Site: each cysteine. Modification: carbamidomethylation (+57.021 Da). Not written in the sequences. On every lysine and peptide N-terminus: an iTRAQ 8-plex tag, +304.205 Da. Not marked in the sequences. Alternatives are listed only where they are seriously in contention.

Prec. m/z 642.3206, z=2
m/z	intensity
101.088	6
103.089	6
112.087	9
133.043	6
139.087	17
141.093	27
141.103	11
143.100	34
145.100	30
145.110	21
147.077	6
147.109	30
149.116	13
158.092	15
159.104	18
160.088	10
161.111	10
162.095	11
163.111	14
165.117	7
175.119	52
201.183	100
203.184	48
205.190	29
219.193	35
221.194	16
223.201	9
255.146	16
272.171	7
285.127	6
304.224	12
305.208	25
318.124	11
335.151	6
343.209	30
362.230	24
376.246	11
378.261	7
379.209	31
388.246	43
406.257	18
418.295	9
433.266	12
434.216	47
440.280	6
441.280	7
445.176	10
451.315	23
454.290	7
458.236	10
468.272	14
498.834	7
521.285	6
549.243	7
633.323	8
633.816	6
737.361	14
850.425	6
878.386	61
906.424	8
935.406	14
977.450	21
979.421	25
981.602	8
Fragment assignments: y1 +R = 175.119, y2 +C = 335.151, y3 +V = 434.216, y4 +D = 549.243, y7 +PMT = 878.386, b1 +T = 406.257, b5 = 850.425, y1-17 = 158.092, y2-17 = 318.124, a1 = 378.261, parent-18^2 = 633.323, parent-17^2 = 633.816, int(PMTD) = 445.176, imm R-17 = 112.087, imm C(cam) = 133.043
Ranking:
- TPMTDVCR | 0.99
Modified residues: only the fixed ones
Formula: C45[13C]7H90N15[15N]O17S2
Calculated mass: 1282.6316 Da
Mass error: -3.9 ppm
Explained intensity: 23%
Backbone bonds with an ion: 5 of 7
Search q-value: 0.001
Species: Homo sapiens
Observed mass: 1282.627 Da
Stretches of unproven order: P2-T4

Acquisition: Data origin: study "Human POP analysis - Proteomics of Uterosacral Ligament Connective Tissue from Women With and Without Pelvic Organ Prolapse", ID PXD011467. The sample was obtained from Homo sapiens. Recorded for this sample: material: uterosacral ligament connective tissue. Protein digestion was performed with trypsin. For these measurements the instrument was Q Exactive.